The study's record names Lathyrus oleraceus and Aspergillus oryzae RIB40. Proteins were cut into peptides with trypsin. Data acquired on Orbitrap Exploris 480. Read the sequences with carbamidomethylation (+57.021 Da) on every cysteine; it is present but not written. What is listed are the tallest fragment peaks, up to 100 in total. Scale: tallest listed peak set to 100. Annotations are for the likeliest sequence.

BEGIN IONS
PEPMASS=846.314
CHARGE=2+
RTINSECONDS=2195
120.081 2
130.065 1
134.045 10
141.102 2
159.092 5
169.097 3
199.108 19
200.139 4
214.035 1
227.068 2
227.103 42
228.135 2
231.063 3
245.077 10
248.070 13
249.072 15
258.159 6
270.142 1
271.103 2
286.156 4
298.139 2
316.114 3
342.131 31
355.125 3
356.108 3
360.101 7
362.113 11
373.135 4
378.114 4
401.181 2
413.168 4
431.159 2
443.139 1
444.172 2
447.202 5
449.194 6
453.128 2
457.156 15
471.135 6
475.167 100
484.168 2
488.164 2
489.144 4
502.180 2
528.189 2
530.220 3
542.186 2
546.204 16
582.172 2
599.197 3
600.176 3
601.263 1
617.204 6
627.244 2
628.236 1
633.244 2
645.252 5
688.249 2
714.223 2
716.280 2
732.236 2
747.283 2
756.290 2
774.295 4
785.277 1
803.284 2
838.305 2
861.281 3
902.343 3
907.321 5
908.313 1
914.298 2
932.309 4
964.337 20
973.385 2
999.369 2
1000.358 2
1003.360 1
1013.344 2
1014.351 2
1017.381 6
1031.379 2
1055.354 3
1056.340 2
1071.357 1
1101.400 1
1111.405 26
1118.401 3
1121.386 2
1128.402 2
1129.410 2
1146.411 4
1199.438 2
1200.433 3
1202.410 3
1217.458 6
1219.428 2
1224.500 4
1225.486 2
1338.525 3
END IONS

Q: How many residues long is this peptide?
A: Residue count: 14.

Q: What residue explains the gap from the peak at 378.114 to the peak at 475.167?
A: Gap of 97.053 observed, consistent with residue mass 97.053 for proline (P).

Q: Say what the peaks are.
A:
134.045: y1 +D
249.072: y2 +D
378.114: y3 +E
475.167: y4 +P
546.204: y5 +A
286.156: b2 +WV
401.181: b3 +D
530.220: b4 +E
645.252: b5 +D
774.295: b6 +E
902.343: b7 +Q
1017.381: b8 +D
1146.411: b9 +E
1217.458: b10 +A
231.063: y2-18
360.101: y3-18
457.156: y4-18
528.189: y5-18
627.244: b5-18
756.290: b6-18
999.369: b8-18
1000.358: b8-17
1128.402: b9-18
1199.438: b10-18
1200.433: b10-17
258.159: a2
141.102: internal AP-28
169.097: internal AP
199.108: internal PE-28
227.068: internal DE-18
227.103: internal PE
245.077: internal DE
298.139: internal EAP
316.114: internal DEA
342.131: internal PED
355.125: internal DEQ-18
373.135: internal DEQ
413.168: internal DEAP
444.172: internal QDEA
488.164: internal DEQD
489.144: internal DEDE
502.180: internal EDEQ
159.092: Imm-W
1129.410: b9-18 isotope

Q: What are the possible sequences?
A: {"WVDEDEQDEAPEDD": 0.99}